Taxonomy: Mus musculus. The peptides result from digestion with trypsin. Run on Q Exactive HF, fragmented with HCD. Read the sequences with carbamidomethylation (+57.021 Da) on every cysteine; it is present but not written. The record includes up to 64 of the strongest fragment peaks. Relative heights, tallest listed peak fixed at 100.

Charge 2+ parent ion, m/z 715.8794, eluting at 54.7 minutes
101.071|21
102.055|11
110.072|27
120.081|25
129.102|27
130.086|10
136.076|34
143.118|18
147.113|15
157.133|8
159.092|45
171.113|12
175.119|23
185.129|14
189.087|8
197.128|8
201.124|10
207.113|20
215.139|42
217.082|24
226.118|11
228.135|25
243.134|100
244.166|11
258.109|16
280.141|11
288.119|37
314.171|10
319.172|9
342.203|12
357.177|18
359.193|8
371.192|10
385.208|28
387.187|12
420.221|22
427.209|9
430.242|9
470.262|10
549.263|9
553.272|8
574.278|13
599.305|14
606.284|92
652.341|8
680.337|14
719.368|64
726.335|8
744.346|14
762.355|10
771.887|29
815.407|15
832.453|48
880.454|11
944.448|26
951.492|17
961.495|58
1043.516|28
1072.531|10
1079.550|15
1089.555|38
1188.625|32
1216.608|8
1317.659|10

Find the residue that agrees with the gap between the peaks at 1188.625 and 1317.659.
Gap 129.034: glutamate (E), residue mass 129.043.

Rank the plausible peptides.
IEVQELLGETGSR - 99%

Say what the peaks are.
243.134: b(2); 606.284: y(6); 719.368: y(7); 961.495: y(9); 832.453: y(8); 215.139: a(2); 1089.555: y(10); 288.119: GET internal; 1188.625: y(11); 228.135: VQ internal; 175.119: y(1); 420.221: y(4); 101.071: immonium Q; 143.118: LG-CO internal; 357.177: EVQ internal; 258.109: QE internal; 599.305: b(5); 342.203: b(3); 171.113: LG internal; 102.055: immonium E; 470.262: b(4); 1072.531: y(10)-NH3; 1317.659: y(12); 371.192: QEL internal; 319.172: y(3); 549.263: y(5)

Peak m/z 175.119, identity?
m/z 175.119 is assigned as y(1), that is, the last residue (R), charge 1+.

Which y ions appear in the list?
y1, y3, y4, y5, y6, y7, y8, y9, y10, y11 and y12.